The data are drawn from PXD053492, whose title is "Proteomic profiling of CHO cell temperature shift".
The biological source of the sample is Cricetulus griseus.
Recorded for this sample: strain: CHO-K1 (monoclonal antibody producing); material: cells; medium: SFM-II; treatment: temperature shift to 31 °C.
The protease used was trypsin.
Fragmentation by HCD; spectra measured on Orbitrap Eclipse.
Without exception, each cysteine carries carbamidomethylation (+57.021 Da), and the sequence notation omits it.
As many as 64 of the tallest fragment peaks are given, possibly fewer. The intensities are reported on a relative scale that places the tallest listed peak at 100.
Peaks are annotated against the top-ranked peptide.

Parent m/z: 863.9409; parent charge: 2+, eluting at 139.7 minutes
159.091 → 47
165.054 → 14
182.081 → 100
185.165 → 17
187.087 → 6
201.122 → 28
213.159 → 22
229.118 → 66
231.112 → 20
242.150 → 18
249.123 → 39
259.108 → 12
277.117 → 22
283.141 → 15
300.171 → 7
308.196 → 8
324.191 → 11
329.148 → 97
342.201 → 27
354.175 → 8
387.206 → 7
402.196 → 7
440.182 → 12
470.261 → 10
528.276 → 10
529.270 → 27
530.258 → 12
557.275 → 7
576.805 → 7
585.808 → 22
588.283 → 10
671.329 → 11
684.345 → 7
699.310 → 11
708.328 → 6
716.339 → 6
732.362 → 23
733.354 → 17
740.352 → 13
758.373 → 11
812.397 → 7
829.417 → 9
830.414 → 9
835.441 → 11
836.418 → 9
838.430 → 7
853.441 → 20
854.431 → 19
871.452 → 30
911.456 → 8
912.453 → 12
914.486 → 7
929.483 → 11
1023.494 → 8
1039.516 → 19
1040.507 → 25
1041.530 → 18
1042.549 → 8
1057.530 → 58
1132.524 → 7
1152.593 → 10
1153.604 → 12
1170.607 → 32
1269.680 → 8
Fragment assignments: 182.081 (y1+ +Y), 329.148 (y2+ +F), 229.118 (b2+ +EV), 342.201 (b3+ +I), 470.261 (b4+ +Q), 671.329 (b6+ +SN), 758.373 (b7+ +S), 871.452 (b8+ +L), 1057.530 (b9+ +W), 1170.607 (b10+ +L), 1269.680 (b11+ +V), 440.182 (y3-H2O+), 324.191 (b3-H2O+), 740.352 (b7-H2O+), 853.441 (b8-H2O+), 854.431 (b8-NH3+), 1039.516 (b9-H2O+), 1040.507 (b9-NH3+), 1152.593 (b10-H2O+), 201.122 (a2+), 185.165 (VI-CO internal), 213.159 (VI internal), 242.150 (IQ internal), 249.123 (EF-CO internal), 259.108 (EF-H2O internal), 277.117 (EF internal), 300.171 (LW internal), 402.196 (SNSL internal), 528.276 (WLVE internal), 159.091 (imm. W), 1153.604 (b10-H2O+ iso1)
Best candidate: EVIQSNSLWLVEFY [99%]
Molecular formula: C82H119N17O24
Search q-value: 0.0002
Organism: Cricetulus griseus
Observed mass: 1725.867 Da
Cleavage: one end was not made by the enzyme
Order not shown by the fragments: E1-V2, S5-N6